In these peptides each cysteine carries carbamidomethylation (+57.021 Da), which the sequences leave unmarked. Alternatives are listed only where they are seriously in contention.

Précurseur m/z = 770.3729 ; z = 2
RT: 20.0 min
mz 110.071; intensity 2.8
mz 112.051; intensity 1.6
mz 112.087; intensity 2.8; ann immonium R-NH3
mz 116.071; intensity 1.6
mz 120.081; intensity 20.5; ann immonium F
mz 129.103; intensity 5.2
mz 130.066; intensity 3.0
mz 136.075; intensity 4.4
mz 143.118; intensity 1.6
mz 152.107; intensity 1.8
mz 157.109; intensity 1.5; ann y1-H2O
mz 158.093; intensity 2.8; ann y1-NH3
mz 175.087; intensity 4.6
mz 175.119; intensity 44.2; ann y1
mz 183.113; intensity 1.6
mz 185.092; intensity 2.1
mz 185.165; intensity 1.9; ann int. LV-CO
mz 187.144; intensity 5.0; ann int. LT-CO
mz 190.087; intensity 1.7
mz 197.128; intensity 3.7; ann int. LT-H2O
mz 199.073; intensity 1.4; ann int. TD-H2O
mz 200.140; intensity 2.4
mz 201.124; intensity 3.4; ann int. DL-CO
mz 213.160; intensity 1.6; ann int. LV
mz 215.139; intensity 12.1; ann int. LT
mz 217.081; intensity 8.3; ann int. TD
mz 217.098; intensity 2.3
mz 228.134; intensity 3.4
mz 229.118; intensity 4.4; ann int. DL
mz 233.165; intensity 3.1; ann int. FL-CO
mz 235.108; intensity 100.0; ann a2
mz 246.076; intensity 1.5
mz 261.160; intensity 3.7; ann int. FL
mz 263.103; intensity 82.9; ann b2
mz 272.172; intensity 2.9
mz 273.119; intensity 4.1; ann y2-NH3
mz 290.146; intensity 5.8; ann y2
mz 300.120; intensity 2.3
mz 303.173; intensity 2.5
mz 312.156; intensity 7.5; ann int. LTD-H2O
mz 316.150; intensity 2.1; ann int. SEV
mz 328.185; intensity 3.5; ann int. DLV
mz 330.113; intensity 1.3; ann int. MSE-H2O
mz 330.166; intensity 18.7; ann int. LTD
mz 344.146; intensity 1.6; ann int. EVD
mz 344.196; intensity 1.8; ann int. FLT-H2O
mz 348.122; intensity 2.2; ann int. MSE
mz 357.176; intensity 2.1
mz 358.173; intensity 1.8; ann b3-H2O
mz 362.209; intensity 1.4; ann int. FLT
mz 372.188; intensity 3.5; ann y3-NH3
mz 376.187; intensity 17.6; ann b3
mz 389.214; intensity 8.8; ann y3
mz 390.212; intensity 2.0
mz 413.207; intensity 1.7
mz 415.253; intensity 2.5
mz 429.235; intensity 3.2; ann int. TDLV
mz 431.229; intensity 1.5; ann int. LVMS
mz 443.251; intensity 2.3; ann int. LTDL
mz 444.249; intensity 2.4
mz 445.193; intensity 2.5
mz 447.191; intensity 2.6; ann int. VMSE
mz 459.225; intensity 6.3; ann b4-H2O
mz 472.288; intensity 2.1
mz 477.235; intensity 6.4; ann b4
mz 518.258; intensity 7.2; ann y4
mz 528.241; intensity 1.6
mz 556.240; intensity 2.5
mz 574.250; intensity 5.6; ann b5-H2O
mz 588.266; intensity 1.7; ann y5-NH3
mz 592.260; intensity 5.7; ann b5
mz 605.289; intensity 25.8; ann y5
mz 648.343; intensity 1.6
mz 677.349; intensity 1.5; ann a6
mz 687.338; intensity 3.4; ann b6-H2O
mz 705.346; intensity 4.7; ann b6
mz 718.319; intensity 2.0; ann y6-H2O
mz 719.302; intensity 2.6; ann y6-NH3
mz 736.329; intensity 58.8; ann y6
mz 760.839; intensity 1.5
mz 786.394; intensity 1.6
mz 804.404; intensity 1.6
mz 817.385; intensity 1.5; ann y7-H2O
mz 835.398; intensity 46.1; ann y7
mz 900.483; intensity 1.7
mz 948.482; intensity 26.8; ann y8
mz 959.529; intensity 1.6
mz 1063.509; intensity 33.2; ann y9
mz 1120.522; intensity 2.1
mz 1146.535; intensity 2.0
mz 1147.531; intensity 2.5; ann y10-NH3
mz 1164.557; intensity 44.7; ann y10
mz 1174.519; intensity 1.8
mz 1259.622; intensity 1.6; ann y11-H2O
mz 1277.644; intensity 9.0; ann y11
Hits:
1) DFLTDLVMSEVDR	0.99
PTMs: none; Elemental formula: C66H106N16O24S; Cleavages seen: 11 of 12; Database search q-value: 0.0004; Organism: Homo sapiens; Observed mass: 1538.731 Da

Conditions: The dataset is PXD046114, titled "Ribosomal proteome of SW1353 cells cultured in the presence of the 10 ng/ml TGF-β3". The sample was taken from Homo sapiens. Sample details: strain: SW1353; material: isolated ribosomes (cytoplasmic fraction); treatment: control (medium refresh); time: 3 days; medium: DMEM high glucose with 10% fetal calf serum; extract: sucrose cushion ribosome pellet. The proteins were cleaved with trypsin. The experiment used Q Exactive HF as its mass spectrometer.